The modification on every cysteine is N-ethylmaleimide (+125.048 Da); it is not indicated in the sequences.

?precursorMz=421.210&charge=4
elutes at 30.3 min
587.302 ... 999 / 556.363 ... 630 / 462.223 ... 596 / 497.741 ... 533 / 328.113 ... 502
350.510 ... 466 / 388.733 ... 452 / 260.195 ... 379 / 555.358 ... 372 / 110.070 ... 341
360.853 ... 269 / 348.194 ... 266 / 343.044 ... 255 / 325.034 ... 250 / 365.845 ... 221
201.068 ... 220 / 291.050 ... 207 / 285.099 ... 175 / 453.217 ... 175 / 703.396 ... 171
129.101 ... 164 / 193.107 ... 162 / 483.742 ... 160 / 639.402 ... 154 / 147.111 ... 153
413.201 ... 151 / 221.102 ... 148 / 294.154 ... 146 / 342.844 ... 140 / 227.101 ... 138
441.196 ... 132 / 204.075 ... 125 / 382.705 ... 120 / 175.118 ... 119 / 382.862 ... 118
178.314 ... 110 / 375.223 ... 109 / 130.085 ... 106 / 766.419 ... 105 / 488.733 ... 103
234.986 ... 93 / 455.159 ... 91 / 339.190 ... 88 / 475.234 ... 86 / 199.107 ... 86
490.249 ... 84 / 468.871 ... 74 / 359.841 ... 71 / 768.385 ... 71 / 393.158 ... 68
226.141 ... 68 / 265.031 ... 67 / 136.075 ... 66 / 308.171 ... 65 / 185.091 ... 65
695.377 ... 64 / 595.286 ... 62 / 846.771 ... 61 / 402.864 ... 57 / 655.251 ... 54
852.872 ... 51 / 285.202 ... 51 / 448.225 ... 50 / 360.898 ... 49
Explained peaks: 147.111 is y1 +K, 260.195 is y2 +I, 375.223 is y3 +D, 490.249 is y4 +D, 587.302 is y5 +P, 294.154 is y5(2+), 285.202 is b2 +RK, 695.377 is b6, 348.194 is b6(2+), 462.223 is b7(2+) +C, 497.741 is b8(2+) +A, 365.845 is b9(3+) +T, 129.101 is y1-H2O, 130.085 is y1-NH3, 226.141 is b4-H2O(2+), 339.190 is b6-H2O(2+), 453.217 is b7-H2O(2+), 488.733 is b8-H2O(2+), 328.113 is internal-PDD, 441.196 is internal-PDDI, 455.159 is internal-PEC
Best candidate: RKPSPECATPDDIK
Conf.: secure
Modified residues: only the fixed ones
Formula: C71H116N20O25S
Calculated monoisotopic mass: 1680.8141 Da
Explained intensity: 43%
Backbone bonds with an ion: 9 of 13
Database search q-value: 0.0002
Order taken from the database: R1-K2, P3-E6

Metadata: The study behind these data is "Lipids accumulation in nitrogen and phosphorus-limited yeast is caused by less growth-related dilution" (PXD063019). Organisms in this study: Yarrowia lipolytica and Rhodotorula toruloides. Sample conditions: strain: IFO0880; material: cells; method: label-free data-dependent acquisition, Orbitrap Fusion Lumos. Peptides were generated by digestion with trypsin. Fragmentation method: HCD.